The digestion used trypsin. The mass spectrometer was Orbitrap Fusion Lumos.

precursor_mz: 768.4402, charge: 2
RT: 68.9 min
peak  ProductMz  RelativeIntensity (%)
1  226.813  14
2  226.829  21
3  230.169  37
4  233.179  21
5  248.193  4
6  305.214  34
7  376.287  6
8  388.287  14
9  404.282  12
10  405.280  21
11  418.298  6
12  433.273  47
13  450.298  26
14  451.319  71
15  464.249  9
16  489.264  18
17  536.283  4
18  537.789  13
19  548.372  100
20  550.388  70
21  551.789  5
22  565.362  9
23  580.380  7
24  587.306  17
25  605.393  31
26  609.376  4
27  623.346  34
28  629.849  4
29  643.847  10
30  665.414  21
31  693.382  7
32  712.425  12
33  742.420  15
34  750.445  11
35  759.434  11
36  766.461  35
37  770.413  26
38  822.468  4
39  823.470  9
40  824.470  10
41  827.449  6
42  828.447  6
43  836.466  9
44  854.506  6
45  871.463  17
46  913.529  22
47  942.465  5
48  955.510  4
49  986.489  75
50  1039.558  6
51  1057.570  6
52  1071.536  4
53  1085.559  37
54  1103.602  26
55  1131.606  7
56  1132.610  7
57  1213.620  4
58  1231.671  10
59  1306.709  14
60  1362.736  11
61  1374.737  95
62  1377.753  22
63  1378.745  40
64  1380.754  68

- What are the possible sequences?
  [TMTpro]-QW[Trp->Kynurenin]FTDVK[TMTpro] (90%)

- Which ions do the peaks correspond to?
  [(986.489, "b5"), (451.319, "y1"), (550.388, "y2"), (433.273, "b1"), (1085.559, "b6"), (766.461, "y4"), (305.214, "tag ion"), (623.346, "b2"), (1103.602, "y6"), (770.413, "b3"), (913.529, "y5"), (405.280, "a1"), (665.414, "y3"), (871.463, "b4"), (742.420, "a3"), (759.434, "prec-H2O++")]

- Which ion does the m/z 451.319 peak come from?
  The peak at m/z 451.319 comes from y1, that is, the last residue (K), charge 1+.

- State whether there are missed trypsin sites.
  None present.